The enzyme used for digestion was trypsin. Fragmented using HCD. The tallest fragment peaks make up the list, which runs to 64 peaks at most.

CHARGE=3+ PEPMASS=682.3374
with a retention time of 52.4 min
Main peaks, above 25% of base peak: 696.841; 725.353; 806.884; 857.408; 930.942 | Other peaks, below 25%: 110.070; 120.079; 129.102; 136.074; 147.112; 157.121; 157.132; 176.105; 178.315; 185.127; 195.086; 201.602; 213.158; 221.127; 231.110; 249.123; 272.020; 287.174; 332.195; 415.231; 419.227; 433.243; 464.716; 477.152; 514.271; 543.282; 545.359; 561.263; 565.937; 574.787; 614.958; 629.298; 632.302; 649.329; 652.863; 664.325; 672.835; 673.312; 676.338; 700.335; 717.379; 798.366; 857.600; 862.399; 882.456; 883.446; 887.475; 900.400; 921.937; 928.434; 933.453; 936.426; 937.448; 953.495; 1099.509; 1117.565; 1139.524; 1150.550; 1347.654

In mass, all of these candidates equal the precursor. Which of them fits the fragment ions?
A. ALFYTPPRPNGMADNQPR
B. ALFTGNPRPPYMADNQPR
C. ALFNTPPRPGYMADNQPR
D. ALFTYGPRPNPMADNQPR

D, ALFTYGPRPNPMADNQPR.

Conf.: 99%
Peak annotations:
ion	m/z
y4	514.271
y5	629.298
y6	700.335
y8	928.434
y8²⁺	464.716
y10	1139.524
y12²⁺	696.841
y13²⁺	725.353
y14²⁺	806.884
y15²⁺	857.408
y16²⁺	930.942
b2	185.127
b3	332.195
b4	433.243
b10	1117.565
y4-NH3²⁺	249.123
y10-H2O²⁺	561.263
y14-NH3²⁺	798.366
y16-H2O²⁺	921.937
b4-H2O	415.231
a2	157.132
precursor-H2O³⁺	676.338
F immonium	120.079
Y immonium	136.074